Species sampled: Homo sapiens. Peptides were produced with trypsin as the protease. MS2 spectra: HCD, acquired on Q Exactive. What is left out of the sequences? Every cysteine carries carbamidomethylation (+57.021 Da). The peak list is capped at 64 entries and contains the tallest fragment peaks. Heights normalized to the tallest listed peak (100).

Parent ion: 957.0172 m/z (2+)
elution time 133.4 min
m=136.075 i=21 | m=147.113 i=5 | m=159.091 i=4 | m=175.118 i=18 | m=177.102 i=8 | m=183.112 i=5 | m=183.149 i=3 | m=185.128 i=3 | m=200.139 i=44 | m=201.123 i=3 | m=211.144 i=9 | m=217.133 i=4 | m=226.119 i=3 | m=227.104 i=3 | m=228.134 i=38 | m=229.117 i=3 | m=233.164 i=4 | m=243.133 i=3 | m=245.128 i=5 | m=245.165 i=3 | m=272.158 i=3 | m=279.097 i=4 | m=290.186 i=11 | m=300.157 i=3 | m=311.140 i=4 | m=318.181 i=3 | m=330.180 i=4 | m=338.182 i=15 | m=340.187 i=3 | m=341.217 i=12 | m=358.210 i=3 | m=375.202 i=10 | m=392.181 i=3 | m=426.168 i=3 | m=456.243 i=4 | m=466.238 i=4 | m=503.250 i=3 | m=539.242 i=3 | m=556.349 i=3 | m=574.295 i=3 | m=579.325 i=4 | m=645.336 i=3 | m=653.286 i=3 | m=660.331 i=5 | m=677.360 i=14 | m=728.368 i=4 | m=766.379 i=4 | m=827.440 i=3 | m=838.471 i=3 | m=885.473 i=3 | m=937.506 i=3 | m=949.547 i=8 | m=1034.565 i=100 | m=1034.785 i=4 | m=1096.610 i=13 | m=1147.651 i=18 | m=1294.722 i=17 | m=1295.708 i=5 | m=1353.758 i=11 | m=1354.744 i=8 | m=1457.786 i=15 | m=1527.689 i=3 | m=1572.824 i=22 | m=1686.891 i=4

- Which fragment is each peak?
  136.075 Imm-Y, 175.118 y1, 183.149 internal IP-28, 200.139 a2, 201.123 internal ID-28, 211.144 internal IP, 217.133 internal PF-28, 228.134 b2, 229.117 internal ID, 243.133 internal LE, 245.128 internal PF, 279.097 internal DY, 311.140 internal YF, 338.182 y2, 340.187 internal PLE, 341.217 b3, 358.210 internal FIP, 392.181 internal IDY, 426.168 internal DYF, 456.243 b4, 503.250 internal PLEY, 660.331 y5-17, 677.360 y5, 766.379 b6, 937.506 y7, 1034.565 y8, 1147.651 y9, 1294.722 y10, 1457.786 y11

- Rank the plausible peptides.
  NLIDYFIPFLPLEYR [very strong]